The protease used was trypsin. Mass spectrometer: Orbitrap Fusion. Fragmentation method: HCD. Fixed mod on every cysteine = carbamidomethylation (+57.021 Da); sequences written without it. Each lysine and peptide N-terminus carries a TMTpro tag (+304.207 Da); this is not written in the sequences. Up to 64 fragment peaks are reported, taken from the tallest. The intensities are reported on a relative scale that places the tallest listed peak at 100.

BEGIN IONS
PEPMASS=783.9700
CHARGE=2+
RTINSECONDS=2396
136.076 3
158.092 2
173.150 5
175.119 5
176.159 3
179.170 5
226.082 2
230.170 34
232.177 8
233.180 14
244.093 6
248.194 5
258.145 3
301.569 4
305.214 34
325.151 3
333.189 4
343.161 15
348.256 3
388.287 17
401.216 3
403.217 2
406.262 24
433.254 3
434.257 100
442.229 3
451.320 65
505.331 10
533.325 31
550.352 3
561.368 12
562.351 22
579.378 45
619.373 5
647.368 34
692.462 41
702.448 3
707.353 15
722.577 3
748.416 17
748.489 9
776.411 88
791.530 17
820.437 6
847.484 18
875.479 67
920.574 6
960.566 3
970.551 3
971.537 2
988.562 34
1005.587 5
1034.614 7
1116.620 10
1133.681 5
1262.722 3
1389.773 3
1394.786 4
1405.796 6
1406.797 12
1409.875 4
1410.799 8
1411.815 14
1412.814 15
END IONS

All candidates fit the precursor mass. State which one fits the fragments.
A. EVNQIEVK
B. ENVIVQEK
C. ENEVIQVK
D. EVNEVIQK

Answer: D

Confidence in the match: 99%
Marked peaks:
mz,ion
226.082,NE-H2O internal
244.093,NE internal
305.214,tag ion
325.151,VNE-H2O internal
343.161,VNE internal
406.262,a1
434.257,b1
442.229,VNEV internal
451.320,y1
505.331,a2
533.325,b2
561.368,y2-H2O
562.351,y2-NH3
579.378,y2
619.373,a3
647.368,b3
692.462,y3
748.416,a4
776.411,b4
791.530,y4
847.484,a5
875.479,b5
920.574,y5
960.566,a6
970.551,b6-H2O
971.537,b6-NH3
988.562,b6
1034.614,y6
1116.620,b7
1133.681,y7